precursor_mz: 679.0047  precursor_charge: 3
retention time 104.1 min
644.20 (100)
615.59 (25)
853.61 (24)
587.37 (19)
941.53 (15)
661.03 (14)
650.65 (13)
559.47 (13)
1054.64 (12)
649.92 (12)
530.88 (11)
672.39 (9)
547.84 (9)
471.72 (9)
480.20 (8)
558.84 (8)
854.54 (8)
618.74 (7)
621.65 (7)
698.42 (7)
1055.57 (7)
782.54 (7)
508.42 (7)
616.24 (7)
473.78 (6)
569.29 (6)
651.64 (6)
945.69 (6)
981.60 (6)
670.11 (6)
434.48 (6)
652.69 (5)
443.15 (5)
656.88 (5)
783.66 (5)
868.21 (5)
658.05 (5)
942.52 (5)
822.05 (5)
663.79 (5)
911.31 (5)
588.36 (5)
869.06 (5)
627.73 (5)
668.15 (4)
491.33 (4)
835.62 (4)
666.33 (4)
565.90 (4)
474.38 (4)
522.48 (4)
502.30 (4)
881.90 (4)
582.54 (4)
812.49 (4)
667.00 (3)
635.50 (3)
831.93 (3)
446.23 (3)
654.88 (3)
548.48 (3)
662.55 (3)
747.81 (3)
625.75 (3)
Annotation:
| m/z | ion |
|---|---|
| 522.48 | y4 |
| 782.54 | y6 |
| 853.61 | y7 |
| 981.60 | y8 |
| 491.33 | y8 2+ |
| 547.84 | y9 2+ |
| 698.42 | b6 |
| 812.49 | b7 |
| 941.53 | b8 |
| 1054.64 | b9 |
| 854.54 | y7 iso1 |
| 942.52 | b8 iso1 |
| 1055.57 | b9 iso1 |
Peptide call: C(pyrocam)RGLVENELKAMEEFVK
Confidence in the match: 70%
Could also be: -

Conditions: Sampled organism(s): Mus musculus. The sample: strain: C57BL/6J; material: soleus muscle; treatment: hypergravity. Protein digestion was performed with trypsin. The measurements were made on LTQ Orbitrap Elite. Fragments were measured at unit resolution, so match them within 0.5 m/z.